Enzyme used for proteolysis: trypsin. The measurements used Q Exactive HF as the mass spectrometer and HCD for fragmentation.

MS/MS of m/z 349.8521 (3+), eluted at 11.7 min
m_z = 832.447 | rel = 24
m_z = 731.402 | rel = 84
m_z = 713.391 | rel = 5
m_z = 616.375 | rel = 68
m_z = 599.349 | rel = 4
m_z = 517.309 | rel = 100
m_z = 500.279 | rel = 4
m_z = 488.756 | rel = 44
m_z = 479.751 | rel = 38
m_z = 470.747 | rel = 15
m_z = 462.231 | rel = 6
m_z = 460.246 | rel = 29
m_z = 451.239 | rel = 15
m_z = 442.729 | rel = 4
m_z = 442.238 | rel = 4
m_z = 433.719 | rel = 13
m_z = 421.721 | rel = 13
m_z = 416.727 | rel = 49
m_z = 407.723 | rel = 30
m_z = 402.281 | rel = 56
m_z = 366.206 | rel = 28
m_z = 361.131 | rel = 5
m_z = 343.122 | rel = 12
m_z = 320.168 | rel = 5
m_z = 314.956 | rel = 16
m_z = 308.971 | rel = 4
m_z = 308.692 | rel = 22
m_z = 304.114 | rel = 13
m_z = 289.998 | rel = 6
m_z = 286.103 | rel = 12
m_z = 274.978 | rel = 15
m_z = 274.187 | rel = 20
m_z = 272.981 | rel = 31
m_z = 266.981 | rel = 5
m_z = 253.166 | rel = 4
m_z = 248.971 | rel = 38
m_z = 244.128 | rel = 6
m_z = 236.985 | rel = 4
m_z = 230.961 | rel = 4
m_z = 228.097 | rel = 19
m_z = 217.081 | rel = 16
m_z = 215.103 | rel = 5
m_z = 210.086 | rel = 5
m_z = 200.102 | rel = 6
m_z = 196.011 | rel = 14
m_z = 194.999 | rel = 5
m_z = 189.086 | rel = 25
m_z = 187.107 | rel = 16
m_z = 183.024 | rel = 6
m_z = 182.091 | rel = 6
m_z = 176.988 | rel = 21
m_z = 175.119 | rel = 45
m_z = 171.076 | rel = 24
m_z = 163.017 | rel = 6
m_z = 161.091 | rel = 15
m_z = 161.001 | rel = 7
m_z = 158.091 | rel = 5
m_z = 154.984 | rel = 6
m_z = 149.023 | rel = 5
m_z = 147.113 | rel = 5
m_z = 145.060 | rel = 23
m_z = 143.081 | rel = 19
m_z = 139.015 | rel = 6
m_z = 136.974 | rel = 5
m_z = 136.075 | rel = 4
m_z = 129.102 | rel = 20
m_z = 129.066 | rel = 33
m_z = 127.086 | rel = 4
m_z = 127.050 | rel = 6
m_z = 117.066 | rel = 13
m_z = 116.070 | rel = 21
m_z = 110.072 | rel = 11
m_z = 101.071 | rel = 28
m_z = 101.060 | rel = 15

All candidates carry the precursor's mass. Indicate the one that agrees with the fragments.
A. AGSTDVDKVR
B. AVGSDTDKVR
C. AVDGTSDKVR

It is A, AGSTDVDKVR.

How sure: 0.99
Marked peaks: {"y1": 175.119, "y2": 274.187, "y3": 402.281, "y4": 517.309, "y5": 616.375, "y5 2+": 308.692, "y6": 731.402, "y6 2+": 366.206, "y7": 832.447, "y7 2+": 416.727, "y8 2+": 460.246, "y9 2+": 488.756, "b2": 129.066, "y1-NH3": 158.091, "y4-NH3": 500.279, "y5-NH3": 599.349, "y6-H2O": 713.391, "y7-H2O 2+": 407.723, "y8-H2O 2+": 451.239, "y9-H2O 2+": 479.751, "a2": 101.071, "int. GS-CO": 117.066, "int. GS-H2O": 127.050, "int. GS": 145.060, "int. ST-CO": 161.091, "int. ST-H2O": 171.076, "int. DV-CO": 187.107, "int. ST": 189.086, "int. DV": 215.103, "int. TD": 217.081, "int. DK": 244.128, "int. STD-H2O": 286.103, "int. STD": 304.114}